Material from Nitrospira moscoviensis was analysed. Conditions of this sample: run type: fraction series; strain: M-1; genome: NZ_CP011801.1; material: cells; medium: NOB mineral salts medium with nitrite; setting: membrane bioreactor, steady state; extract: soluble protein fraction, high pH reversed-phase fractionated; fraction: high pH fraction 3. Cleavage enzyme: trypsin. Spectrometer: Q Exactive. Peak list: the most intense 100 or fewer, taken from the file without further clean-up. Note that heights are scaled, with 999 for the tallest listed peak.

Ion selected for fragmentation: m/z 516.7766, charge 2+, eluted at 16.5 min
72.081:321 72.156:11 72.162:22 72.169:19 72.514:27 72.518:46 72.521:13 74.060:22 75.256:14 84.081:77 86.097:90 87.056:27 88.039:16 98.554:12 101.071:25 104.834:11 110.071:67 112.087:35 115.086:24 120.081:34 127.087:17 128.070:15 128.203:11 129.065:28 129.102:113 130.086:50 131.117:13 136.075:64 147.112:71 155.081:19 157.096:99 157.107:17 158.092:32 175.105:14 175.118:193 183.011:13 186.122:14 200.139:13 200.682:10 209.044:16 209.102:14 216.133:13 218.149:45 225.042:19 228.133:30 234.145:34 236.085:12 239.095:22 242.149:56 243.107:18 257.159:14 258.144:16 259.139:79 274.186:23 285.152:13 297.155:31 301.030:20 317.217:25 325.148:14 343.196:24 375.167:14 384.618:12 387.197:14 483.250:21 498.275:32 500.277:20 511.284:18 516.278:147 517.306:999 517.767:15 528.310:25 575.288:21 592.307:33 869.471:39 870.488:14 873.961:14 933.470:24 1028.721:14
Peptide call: VGANVQM[+15.9949]VAK
Estimated confidence: 0.99
Molecular formula: C43H77N13O14S | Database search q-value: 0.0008 | Protein match: UDP-glucose 6-dehydrogenase (udg, A0A0K2GIT0) | Protein positions: 231-240 | Measured neutral mass: 1031.539 Da
Peak annotations:
72.08	imm V
84.08	imm K-NH3
87.06	imm N
101.07	imm Q
129.10	a2
130.09	y1-NH3
147.11	y1
157.10	b2
200.14	a3
218.15	y2
228.13	b3
243.11	GAN internal
285.15	ANV internal
317.22	y3
325.15	b4-NH3
375.17	VQM[+15.9949] internal
528.31	y5-CH4SO
575.29	y5-NH3
592.31	y5
933.47	y9